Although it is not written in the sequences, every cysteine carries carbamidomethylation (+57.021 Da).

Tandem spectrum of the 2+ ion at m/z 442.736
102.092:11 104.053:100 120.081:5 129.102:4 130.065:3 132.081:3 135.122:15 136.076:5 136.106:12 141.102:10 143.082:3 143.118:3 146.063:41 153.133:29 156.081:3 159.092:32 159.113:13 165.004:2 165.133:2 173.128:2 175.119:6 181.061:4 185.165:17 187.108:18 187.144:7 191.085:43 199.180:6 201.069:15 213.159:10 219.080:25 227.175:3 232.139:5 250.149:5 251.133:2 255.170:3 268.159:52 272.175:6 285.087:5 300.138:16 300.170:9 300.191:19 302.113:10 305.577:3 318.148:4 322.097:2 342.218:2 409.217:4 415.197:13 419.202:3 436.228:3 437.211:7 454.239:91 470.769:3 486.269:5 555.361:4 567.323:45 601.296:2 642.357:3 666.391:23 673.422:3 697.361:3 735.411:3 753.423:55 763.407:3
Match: MSVIWDK(+6)
Confidence in the match: 99%
Runners-up: none close
Modified residues: a heavy SILAC label on K7; Calculated mass: 883.4569 Da; Intensity explained: 80%; Bonds covered: 6 of 6; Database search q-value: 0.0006; Precursor neutral mass: 883.457 Da
Ions assigned: y1 at 153.133 | y2 at 268.159 | y3 at 454.239 | y4 at 567.323 | y5 at 666.391 | y6 at 753.423 | b2 at 219.080 | b3 at 318.148 | y1-H2O at 135.122 | y1-NH3 at 136.106 | y2-H2O at 250.149 | y2-NH3 at 251.133 | y3-H2O at 436.228 | y3-NH3 at 437.211 | y6-H2O at 735.411 | b2-H2O at 201.069 | b3-H2O at 300.138 | a2 at 191.085 | SV-CO internal at 159.113 | VI-CO internal at 185.165 | SV internal at 187.108 | VI internal at 213.159 | IW-CO internal at 272.175 | IW internal at 300.170 | SVI internal at 300.191 | WD internal at 302.113 | IWD internal at 415.197 | SVIW internal at 486.269 | imm(M) at 104.053 | imm(W) at 159.092

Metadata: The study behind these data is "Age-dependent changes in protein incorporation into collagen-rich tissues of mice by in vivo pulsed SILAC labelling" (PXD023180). The sample material stems from Mus musculus. Recorded for this sample: treatment: pulsed SILAC heavy lysine diet. Digestion protease: trypsin. MS2 fragmentation method: HCD.